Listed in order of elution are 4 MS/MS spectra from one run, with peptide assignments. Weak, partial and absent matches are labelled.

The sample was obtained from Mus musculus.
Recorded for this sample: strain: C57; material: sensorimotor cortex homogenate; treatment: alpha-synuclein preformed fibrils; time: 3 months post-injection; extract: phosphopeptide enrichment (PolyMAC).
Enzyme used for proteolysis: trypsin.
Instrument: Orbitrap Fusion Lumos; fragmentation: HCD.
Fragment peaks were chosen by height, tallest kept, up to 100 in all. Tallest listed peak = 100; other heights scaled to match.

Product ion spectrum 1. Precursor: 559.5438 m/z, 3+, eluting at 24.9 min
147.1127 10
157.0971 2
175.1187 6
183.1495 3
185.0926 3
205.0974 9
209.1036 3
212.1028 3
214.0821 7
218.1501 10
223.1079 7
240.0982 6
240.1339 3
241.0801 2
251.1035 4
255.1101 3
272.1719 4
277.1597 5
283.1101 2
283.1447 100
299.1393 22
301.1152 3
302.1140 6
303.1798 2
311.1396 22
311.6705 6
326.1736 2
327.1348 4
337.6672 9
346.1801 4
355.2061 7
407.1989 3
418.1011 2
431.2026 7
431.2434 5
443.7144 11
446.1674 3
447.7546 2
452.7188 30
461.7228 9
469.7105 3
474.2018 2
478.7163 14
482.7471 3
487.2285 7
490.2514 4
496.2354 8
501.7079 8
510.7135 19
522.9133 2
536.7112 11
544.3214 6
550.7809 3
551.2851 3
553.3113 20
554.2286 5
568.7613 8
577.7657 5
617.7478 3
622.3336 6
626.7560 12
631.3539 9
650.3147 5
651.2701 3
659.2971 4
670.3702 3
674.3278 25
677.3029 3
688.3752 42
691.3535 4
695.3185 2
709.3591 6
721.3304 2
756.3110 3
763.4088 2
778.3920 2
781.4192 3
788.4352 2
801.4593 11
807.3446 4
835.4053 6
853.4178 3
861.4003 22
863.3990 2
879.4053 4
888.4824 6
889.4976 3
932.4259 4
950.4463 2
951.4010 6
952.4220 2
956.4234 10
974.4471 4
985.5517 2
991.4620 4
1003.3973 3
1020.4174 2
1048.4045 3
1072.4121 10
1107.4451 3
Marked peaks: no ion series assigned
Likeliest peptide: unidentified

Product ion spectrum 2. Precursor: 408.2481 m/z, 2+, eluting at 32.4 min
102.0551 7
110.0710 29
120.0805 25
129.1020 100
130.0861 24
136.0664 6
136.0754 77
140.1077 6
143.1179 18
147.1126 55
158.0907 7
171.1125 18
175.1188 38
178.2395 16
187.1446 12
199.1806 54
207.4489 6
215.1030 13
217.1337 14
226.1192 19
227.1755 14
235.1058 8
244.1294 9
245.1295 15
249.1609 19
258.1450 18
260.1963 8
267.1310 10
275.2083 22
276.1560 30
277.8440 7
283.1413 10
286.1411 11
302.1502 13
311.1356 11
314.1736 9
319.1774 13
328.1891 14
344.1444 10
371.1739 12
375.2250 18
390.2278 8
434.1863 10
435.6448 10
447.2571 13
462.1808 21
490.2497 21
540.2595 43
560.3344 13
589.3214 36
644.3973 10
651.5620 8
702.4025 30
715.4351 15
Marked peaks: 102.0551 = immonium E; 129.1020 = y1-H2O; 130.0861 = y1-NH3; 147.1126 = y1; 199.1806 = a2; 227.1755 = b2; 258.1450 = y2-H2O; 276.1560 = y2; 314.1736 = internal-VDV; 328.1891 = internal-LVD; 344.1444 = internal-DVE; 375.2250 = y3; 490.2497 = y4; 589.3214 = y5; 702.4025 = y6
Likeliest peptide: ILVDVEK
Probability: 0.98
Mass error: +2.0 ppm | Intensity explained: 41% | Backbone bonds with an ion: 6 of 6

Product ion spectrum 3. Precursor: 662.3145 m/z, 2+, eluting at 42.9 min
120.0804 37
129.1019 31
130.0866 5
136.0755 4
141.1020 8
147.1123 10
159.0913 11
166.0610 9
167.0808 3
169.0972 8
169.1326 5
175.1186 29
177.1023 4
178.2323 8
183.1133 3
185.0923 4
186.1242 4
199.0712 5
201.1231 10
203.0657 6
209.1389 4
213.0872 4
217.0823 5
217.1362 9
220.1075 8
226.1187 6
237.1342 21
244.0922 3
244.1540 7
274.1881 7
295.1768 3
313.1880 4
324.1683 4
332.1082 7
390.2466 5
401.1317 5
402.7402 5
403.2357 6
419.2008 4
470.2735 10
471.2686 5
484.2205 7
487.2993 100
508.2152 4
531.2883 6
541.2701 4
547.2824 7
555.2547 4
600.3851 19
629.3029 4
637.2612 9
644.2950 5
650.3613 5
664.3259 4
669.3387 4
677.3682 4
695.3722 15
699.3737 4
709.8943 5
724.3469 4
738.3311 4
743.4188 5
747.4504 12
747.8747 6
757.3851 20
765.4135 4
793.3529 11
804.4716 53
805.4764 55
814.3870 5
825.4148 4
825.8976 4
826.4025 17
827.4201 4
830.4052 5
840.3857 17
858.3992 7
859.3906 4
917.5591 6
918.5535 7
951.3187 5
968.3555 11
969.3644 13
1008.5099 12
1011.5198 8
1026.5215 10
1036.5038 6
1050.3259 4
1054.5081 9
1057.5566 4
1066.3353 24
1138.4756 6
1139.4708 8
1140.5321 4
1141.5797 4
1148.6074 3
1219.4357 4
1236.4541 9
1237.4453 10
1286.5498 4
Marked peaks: no ion series assigned
Likeliest peptide: unidentified

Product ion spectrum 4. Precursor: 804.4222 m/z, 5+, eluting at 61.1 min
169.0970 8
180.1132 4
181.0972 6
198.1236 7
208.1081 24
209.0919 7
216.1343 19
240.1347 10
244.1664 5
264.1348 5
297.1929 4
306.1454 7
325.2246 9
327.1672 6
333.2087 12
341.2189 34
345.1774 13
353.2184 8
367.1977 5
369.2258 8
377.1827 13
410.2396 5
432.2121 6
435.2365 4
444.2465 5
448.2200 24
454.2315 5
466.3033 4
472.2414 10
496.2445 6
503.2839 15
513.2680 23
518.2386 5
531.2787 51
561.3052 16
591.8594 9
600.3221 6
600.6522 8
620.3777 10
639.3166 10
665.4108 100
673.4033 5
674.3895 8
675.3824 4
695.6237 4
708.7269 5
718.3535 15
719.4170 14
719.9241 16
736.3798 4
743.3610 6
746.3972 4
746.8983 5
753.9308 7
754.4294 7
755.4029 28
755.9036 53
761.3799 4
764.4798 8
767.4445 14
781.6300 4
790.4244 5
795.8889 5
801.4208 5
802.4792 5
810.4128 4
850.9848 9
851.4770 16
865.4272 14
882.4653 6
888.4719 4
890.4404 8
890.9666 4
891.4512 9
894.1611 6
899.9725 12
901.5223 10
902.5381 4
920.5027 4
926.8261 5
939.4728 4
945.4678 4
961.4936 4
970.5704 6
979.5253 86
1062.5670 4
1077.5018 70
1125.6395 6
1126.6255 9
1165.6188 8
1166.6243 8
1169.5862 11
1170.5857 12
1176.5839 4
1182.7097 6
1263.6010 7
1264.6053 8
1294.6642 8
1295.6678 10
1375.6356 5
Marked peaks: 198.1236 = a2; 208.1081 = b2-H2O; 209.0919 = b2-NH3; 240.1347 = internal-PAA; 297.1929 = internal-KPA; 306.1454 = b3-NH3; 325.2246 = internal-PVK; 327.1672 = internal-GTPA; 333.2087 = y6++; 353.2184 = internal-PAAL; 369.2258 = y3; 377.1827 = b4-NH3; 448.2200 = b5-NH3; 466.3033 = internal-PAALI; 561.3052 = b6-NH3; 591.8594 = y11++; 600.3221 = y17+++; 600.6522 = y17+++ iso1; 665.4108 = y6; 673.4033 = b7-H2O; 674.3895 = b7-NH3; 719.4170 = y14++; 719.9241 = y14++ iso1; 753.9308 = y15-H3PO4++; 754.4294 = y15-H3PO4++ iso1; 764.4798 = y7; 802.4792 = b8-NH3; 850.9848 = y17-H3PO4++; 890.9666 = y17-H2O++; 891.4512 = y17-NH3++; 899.9725 = y17++; 939.4728 = b19-H2O++; 970.5704 = b10-NH3; 1182.7097 = y11
Likeliest peptide: QPPAALIKPASS(+79.97)PPSQSASPVKPPS(+79.97)PGTPALHVPAKPPR
Probability: 0.30
Other contenders: QPPAALIKPASSPPSQSAS(+79.97)PVKPPS(+79.97)PGTPALHVPAKPPR, probability 0.10; QPPAALIKPAS(+79.97)SPPSQSASPVKPPS(+79.97)PGTPALHVPAKPPR, probability 0.05
The fragments leave the site open.